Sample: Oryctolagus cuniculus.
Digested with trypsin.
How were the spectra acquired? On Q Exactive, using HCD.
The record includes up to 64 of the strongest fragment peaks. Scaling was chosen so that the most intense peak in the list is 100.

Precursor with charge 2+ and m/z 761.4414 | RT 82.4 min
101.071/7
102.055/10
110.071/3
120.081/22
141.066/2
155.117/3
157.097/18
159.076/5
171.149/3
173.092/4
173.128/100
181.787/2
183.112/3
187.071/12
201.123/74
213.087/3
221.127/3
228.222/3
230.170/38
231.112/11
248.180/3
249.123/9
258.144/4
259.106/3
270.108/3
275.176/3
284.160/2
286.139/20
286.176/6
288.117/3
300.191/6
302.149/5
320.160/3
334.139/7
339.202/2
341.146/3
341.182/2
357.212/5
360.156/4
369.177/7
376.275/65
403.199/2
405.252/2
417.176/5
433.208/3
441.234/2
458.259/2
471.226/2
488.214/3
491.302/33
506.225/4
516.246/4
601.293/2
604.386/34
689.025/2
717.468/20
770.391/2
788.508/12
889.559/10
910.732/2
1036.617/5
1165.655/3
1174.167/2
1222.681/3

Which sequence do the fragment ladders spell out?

Precursor m/z = 761.4414, charge = 2+, neutral mass = 1520.868 Da.

Reading the y ions from the C-terminus, with water plus a proton (19.018) as the start:
y1 376.275: +357.257 = K(+229.16)
y2 491.302: +115.027 = D
y3 604.386: +113.084 = L/I
y4 717.468: +113.082 = L/I
y5 788.508: +71.040 = A
y6 889.559: +101.051 = T
y7 1036.617: +147.058 = F
y8 1165.655: +129.038 = E
y9 1222.681: +57.026 = G
Taking the last y ion from MH+ leaves 299.19 = a gap, left open

b ladder, read from the N-terminal end, beginning with a proton (1.007):
b2 201.123: +200.116 = possibly L/I + S, or T + V (order not shown)
b3 300.191: +99.068 = V
b4 357.212: +57.021 = G

Combined: <gap 200.116>VGEFTALLDK[+229.1629]. These steps give only the mass of each gap. Any L could be I.

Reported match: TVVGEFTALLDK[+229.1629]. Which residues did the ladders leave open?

Gap 200.116 -> TV (200.116)
Whole peptide: calculated 1520.865 Da, measured 1520.868.

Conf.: 0.99
Matched peaks:
  102.055 imm(E)
  120.081 imm(F)
  157.097 internal VG
  159.076 internal GE-CO
  173.092 internal TA
  173.128 a2
  183.112 b2-H2O
  187.071 internal GE
  201.123 b2
  221.127 internal FT-CO
  230.170 whole tag
  231.112 internal FT-H2O
  249.123 internal FT
  286.139 internal VGE
  286.176 internal TAL
  300.191 b3
  302.149 internal FTA-H2O
  320.160 internal FTA
  334.139 internal GEF
  339.202 b4-H2O
  357.212 b4
  376.275 y1
  433.208 internal VGEF
  491.302 y2
  604.386 y3
  717.468 y4
  788.508 y5
  889.559 y6
  1036.617 y7
  1165.655 y8
  1222.681 y9